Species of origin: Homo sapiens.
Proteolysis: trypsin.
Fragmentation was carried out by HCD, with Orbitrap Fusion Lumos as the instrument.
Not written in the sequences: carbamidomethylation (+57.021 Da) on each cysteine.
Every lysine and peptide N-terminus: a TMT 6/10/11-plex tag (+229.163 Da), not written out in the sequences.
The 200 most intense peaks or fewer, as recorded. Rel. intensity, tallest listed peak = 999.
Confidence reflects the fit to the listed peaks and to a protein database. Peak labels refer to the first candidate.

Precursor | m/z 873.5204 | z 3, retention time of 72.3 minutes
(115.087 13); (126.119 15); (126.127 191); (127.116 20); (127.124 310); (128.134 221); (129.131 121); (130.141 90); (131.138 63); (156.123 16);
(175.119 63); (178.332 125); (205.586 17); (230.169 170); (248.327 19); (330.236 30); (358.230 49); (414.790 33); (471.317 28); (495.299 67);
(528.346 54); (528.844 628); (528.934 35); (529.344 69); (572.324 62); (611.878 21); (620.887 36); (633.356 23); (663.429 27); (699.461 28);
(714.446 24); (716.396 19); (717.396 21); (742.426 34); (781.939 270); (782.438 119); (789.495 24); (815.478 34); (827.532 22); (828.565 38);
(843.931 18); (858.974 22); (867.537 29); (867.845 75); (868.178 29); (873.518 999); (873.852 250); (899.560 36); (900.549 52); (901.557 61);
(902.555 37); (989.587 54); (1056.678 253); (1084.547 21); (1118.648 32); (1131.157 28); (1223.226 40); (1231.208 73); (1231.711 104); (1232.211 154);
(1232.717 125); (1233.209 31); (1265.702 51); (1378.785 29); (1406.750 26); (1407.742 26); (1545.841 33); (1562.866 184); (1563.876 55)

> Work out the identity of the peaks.
175.12: y1+
989.59: y6+
495.30: y6++
1118.65: y7+
1265.70: y8+
633.36: y8++
1378.79: y9+
1562.87: y11+
781.94: y11++
1131.16: y15++
358.23: b1+
471.32: b2+
828.57: b3+
414.79: b3++
1056.68: b5+
528.84: b5++
620.89: b7++
815.48: b10++
1545.84: y11-NH3+
611.88: b7-H2O++
330.24: a1+
867.85: prec-NH3+++
873.52: prec+++
699.46: int LKLD
230.17: tag ion
126.12: reporter
126.13: reporter
127.12: reporter
128.13: reporter
129.13: reporter
130.14: reporter
131.14: reporter
529.34: b5++ M+1
782.44: y11++ M+1
868.18: prec-NH3+++ M+1
873.85: prec+++ M+1
1563.88: y11+ M+1

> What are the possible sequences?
{"QLKLDPSIFESLQKER": "99%"}

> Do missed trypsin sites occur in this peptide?
The chain stayed uncut after K3 and K14, which makes 2.